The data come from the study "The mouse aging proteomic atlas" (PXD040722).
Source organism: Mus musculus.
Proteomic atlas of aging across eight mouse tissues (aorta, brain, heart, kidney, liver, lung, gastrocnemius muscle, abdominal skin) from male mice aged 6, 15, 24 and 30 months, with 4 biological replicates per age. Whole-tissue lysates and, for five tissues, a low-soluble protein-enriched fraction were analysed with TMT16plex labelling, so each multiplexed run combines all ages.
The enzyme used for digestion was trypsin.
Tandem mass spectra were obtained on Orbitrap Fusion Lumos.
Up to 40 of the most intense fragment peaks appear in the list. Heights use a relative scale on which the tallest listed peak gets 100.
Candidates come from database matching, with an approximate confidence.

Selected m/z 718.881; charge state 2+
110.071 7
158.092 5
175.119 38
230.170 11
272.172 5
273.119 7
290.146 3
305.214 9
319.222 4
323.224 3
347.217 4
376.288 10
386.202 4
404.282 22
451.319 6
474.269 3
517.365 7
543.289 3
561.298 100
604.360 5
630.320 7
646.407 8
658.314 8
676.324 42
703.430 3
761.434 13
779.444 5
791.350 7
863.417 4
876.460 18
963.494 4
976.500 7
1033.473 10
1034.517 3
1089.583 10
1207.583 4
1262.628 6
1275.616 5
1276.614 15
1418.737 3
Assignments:
- 175.119: y(1) +R
- 290.146: y(2) +D
- 474.269: y(4) +AL
- 561.298: y(5) +S
- 676.324: y(6) +N(deam)
- 791.350: y(7) +D
- 1033.473: y(9) +LE
- 404.282: b(1) +(tmtpro)-V
- 517.365: b(2) +L
- 646.407: b(3) +E
- 761.434: b(4) +D
- 876.460: b(5) +N(deam)
- 963.494: b(6) +S
- 1262.628: b(9) +ALD
- 158.092: y(1)-17
- 273.119: y(2)-17
- 386.202: y(3)-17
- 543.289: y(5)-18
- 658.314: y(6)-18
- 376.288: a(1)
- 305.214: whole tag
Leading candidate: (tmtpro)-VLEDN(deam)SALDR
Conf.: firm, 99%
Not ruled out: none close
Modified residues: a TMTpro tag on the N-terminus and deamidation on N5
Chemical formula: C54[13C]7H102N14[15N]2O23
Matched intensity: 74%
Bond coverage: 8 of 9
Protein: Dipeptidyl peptidase 4 (Dpp4, P28843)
Position in protein: 487-496
Taxon: Mus musculus
Precursor neutral mass: 1435.747 Da
Order not fixed by the main ion series: A7-L8